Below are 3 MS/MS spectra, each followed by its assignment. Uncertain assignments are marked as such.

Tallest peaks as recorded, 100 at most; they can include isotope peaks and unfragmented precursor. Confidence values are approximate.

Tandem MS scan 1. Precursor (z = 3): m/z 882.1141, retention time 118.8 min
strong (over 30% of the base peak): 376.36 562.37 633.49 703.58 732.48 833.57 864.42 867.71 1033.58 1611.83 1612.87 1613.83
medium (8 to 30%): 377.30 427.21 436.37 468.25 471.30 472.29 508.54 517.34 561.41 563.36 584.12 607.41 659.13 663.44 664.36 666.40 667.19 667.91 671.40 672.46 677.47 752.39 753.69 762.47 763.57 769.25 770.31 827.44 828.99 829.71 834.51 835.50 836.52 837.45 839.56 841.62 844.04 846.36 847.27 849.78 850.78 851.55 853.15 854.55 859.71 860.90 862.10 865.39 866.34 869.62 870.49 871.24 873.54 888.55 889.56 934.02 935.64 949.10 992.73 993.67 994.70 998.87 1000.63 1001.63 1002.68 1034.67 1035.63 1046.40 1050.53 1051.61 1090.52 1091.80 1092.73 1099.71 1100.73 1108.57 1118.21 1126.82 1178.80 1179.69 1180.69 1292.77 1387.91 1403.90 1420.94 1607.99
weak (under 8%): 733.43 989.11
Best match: (+229.16)-YDSAPATDGSGTALGW(+31.99)TVAWK(+229.16)
Chance of being right: 85%
Error: -0.7 ppm
From protein: Streptavidin (P22629)
Protein positions: 84-104
Species: Streptomyces avidinii
Observed mass: 2643.320 Da
Interpreted peaks:
- 376.36: y1
- 562.37: y2
- 703.58: b13-H2O++
- 833.57: y5
- 732.48: y4
- 633.49: y3
- 666.40: b4
- 377.30: y1 13C
- 1051.61: y6
- 563.36: y2 13C
- 1050.53: b8
- 1108.57: y7
- 1292.77: y9
- 1126.82: y20++
- 733.43: y4 13C

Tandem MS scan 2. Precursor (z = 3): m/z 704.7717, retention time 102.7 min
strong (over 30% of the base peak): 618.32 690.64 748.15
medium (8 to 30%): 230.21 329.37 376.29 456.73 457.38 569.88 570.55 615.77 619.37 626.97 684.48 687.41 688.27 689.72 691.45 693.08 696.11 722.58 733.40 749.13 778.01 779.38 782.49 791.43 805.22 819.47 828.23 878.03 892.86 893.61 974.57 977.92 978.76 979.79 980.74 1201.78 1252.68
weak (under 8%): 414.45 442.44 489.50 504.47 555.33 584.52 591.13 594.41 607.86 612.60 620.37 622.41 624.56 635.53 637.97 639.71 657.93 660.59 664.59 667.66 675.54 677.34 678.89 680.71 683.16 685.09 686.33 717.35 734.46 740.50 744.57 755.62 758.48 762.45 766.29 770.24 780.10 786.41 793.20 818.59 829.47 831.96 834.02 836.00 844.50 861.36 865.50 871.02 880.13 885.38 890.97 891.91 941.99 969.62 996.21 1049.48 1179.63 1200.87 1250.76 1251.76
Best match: (+229.16)-VLIK(+229.16)PEIQN(+0.98)NQK(+229.16)
Chance of being right: 95%
Could also be: (+229.16)-VLIK(+229.16)PEIQNN(+0.98)QK(+229.16) (5%)
Error: +0.5 ppm
From protein: Pleckstrin homology domain-containing family A member 5 (PLEKHA5, Q9HAU0)
Protein positions: 298-309
Species: Homo sapiens
Observed mass: 2111.293 Da
Interpreted peaks (top candidate):
- 748.15: b9++
- 618.32: y3
- 690.64: b8++
- 569.88: b6++
- 892.86: y11++
- 733.40: y4
- 974.57: y6
- 779.38: y9++
- 619.37: y3 13C
- 805.22: b10++
- 329.37: b1
- 376.29: y1
- 555.33: b3
- 442.44: b2
- 1251.76: b7
- 836.00: y10++
- 734.46: y4 13C
- 504.47: y2
- 861.36: y5

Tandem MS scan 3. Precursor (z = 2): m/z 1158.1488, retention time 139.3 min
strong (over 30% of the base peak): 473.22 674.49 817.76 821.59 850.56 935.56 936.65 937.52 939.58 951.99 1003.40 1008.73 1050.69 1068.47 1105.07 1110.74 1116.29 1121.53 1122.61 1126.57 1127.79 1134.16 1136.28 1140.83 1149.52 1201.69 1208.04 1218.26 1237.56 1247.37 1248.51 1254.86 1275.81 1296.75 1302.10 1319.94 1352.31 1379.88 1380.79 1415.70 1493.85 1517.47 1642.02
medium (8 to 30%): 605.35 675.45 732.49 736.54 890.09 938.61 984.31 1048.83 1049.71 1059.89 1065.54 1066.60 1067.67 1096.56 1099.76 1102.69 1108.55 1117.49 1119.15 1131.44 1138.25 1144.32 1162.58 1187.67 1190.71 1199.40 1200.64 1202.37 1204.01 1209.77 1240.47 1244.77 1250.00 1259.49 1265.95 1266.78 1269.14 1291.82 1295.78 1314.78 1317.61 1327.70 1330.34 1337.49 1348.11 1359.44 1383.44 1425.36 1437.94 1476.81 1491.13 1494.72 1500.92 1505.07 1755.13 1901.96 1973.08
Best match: (+229.16)-IAFIFNNLSQSNMTQK(+229.16) via the M+1 peak
Chance of being right: 55%
Could also be: (+229.16)-IAFIFNNLSQ(+0.98)SNMTQK(+229.16) (20%); (+229.16)-IAFIFNNLSQSN(+0.98)MTQK(+229.16) (5%)
From protein: CCR4-NOT transcription complex subunit 1 (CNOT1, A5YKK6)
Protein positions: 1099-1114
Species: Homo sapiens
Observed mass: 2314.283 Da (M+1 peak)
Interpreted peaks (top candidate):
- 1379.88: y10
- 1380.79: y10 13C
- 674.49: b4
- 1493.85: y11
- 850.56: y5
- 821.59: b5
- 935.56: b6
- 1065.54: y7
- 675.45: b4 13C
- 1049.71: b7
- 1494.72: y11 13C
- 1476.81: y11-NH3
- 605.35: y3
- 736.54: y4

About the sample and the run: Sampled organism(s): Homo sapiens. Proteins were proteolysed with trypsin. Spectra were acquired by CID fragmentation; the instrument was Orbitrap Fusion. Fragment tolerance: 0.5 m/z.